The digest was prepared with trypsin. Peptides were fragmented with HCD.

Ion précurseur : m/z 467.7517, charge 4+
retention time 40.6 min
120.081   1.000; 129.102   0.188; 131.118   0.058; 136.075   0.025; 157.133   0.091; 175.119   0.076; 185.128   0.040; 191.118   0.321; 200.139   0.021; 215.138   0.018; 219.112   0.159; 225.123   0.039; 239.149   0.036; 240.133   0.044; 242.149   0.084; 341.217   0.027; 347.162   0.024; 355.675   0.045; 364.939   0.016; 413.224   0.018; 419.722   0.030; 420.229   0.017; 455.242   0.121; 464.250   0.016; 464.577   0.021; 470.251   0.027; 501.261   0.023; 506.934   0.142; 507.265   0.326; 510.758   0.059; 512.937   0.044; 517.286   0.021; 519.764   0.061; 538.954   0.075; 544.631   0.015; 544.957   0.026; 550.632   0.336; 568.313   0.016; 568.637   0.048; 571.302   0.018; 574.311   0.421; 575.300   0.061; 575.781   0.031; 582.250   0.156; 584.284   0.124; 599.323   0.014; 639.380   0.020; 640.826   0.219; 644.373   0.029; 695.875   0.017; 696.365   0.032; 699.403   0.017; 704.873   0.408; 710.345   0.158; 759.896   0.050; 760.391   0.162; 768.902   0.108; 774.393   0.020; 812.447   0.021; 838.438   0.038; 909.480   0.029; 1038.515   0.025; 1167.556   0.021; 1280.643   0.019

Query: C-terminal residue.
Arginine (R)

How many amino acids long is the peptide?
A total of 15 residues.

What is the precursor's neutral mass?
1866.978 Da; that is (m/z − 1.00728) times 4.

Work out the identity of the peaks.
175.119 [y1], 582.250 [y4], 710.345 [y5], 355.675 [y5++], 838.438 [y6], 419.722 [y6++], 909.480 [y7], 455.242 [y7++], 1038.515 [y8], 519.764 [y8++], 1167.556 [y9], 584.284 [y9++], 1280.643 [y10], 640.826 [y10++], 704.873 [y11++], 470.251 [y11+++], 768.902 [y12++], 512.937 [y12+++], 550.632 [y13+++], 413.224 [y13++++], 574.311 [y14+++], 219.112 [b2], 347.162 [y5-NH3++], 510.758 [y8-H2O++], 695.875 [y11-H2O++], 696.365 [y11-NH3++], 759.896 [y12-H2O++], 760.391 [y12-NH3++], 507.265 [b9-NH3++], 191.118 [a2], 157.133 [internal AL-CO], 185.128 [internal AL], 200.139 [internal AK], 242.149 [internal LQ], 120.081 [F immonium], 136.075 [Y immonium]

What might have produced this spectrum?
FALQKLEEAKKDYER (0.99)